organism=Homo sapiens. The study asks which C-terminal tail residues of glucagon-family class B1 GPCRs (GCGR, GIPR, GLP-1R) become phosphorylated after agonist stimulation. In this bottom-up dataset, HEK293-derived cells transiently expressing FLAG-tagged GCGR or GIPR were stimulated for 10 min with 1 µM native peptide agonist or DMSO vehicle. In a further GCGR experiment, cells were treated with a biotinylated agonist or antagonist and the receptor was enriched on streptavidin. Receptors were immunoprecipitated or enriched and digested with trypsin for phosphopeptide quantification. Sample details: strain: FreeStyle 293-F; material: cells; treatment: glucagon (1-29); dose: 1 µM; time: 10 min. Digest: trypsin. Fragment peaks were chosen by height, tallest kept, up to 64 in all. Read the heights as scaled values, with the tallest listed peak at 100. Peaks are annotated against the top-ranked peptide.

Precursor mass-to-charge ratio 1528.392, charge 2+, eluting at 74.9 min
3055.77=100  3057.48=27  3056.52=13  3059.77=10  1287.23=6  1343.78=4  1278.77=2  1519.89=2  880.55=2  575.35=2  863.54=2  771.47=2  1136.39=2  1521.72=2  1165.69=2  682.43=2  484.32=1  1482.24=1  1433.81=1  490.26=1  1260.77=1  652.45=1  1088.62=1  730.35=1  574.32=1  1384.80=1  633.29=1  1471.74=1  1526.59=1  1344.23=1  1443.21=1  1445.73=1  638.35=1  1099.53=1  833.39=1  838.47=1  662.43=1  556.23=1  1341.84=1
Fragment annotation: b5 484.32, y5 575.35, b7-H2O 662.43, y7 771.47, b9 880.55, y21²⁺ 1088.62, b12 1165.69, b13-H2O 1260.77, b13 1278.77, p-NH3²⁺ 1519.89, p 3055.77
Possible peptides:
#1 LGSLLPVLSPTSLPSPLPATLETPVPAFLK, probability 0.60
Neutral mass: 3054.769 Da